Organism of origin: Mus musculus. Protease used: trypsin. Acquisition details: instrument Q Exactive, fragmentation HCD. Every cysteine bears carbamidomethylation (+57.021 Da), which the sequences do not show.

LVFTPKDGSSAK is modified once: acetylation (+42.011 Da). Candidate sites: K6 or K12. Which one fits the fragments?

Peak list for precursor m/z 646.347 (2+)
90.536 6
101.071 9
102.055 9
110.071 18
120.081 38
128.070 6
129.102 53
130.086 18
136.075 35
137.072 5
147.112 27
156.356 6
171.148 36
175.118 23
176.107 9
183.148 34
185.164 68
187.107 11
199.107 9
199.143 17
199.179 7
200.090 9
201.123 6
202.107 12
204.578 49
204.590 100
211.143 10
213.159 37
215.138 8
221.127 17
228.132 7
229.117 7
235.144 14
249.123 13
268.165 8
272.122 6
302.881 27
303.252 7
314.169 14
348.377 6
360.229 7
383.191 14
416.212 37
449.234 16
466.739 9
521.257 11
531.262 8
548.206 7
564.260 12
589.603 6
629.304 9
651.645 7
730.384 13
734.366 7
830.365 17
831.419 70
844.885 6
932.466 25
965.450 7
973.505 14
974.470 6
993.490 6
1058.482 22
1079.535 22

The position is K6, as in LVFTPK(ac)DGSSAK. When tested against y1 at 147.112, y5 at 449.234 and y6 at 564.260, the placement at K6 holds and the placement at K12 does not.

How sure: high, 90%
Explained peaks:
ion	m/z
y1	147.112
y5	449.234
y6	564.260
y7	734.366
y8	831.419
y8++	416.212
y9	932.466
y9++	466.739
y10	1079.535
b2	213.159
b3	360.229
y1-H2O	129.102
y1-NH3	130.086
y2-NH3	201.123
y10-H2O++	531.262
a2	185.164
internal-PK(ac)D	383.191
Imm-F	120.081